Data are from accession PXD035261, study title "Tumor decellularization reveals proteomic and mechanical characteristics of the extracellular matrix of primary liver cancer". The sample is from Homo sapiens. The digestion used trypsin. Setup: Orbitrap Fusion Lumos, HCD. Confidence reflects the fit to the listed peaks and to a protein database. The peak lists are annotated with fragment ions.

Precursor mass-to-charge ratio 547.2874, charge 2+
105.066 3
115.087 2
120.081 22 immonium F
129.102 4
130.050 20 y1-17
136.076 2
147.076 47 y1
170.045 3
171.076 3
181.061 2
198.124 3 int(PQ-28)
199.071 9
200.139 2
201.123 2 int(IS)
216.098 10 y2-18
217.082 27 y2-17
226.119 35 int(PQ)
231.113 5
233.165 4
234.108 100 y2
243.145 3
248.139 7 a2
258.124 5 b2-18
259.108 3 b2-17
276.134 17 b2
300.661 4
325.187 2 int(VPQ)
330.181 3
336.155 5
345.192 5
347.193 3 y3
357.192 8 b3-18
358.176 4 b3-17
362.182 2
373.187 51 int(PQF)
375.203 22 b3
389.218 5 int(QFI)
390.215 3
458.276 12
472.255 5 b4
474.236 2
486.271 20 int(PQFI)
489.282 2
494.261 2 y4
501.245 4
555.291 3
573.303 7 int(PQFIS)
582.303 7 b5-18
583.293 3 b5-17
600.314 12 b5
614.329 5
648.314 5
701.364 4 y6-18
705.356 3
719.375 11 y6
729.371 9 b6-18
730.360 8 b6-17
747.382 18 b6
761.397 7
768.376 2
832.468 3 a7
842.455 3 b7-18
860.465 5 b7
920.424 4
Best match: QFVPQFISQ
Chance of being right: 99%
Could also be: none in contention
Mods: none | Molecular formula: C52H76N12O14 | Monoisotopic mass: 1092.5604 Da | Precursor error: -0.1 ppm | Matched intensity: 82% | Backbone bonds with an ion: 7 of 8 | Species: Homo sapiens | Cleavage: one end was not made by the enzyme | Order taken from the database: Q1-F2